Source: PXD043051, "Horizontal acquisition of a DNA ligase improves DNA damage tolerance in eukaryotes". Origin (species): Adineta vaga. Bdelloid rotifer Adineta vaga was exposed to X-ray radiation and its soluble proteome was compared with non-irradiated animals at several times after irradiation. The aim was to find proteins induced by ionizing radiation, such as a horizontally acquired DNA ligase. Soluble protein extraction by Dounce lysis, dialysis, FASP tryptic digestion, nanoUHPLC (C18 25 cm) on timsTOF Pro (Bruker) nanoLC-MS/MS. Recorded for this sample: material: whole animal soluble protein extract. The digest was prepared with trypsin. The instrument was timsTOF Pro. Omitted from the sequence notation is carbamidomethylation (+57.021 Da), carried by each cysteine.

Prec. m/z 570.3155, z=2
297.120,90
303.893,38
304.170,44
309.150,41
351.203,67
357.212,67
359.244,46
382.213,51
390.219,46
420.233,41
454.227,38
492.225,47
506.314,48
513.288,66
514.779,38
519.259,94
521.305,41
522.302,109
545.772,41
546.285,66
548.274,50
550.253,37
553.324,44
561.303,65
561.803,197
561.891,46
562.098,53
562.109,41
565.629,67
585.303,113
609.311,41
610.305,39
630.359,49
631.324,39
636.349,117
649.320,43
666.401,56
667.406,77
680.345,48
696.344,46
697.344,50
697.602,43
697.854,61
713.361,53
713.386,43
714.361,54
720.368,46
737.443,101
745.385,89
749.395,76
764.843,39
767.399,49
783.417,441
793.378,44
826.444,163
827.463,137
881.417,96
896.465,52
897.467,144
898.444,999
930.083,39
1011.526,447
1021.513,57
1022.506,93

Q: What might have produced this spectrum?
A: KIDFNTFVR, probability 0.99

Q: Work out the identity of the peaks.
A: 357.21 [b3]; 522.30 [y4]; 561.30 [p-H2O^2]; 561.80 [p-NH3^2]; 636.35 [y5]; 783.42 [y6]; 881.42 [y7-NH3]; 898.44 [y7]; 1011.53 [y8]

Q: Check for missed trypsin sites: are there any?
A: 1 skipped, after K1.

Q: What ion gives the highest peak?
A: The peak at m/z 898.444 is y7: the last 7 residues (DFNTFVR), charge 1+.

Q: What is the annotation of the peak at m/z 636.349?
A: The m/z 636.349 peak is y5, meaning the last 5 residues (NTFVR), charge 1+.

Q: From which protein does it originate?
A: EF-hand domain-containing protein (XAT740_LOCUS2979, A0A813SVR4, Adineta ricciae), residues 57 to 65 (not unique: other genes encoding it, 3).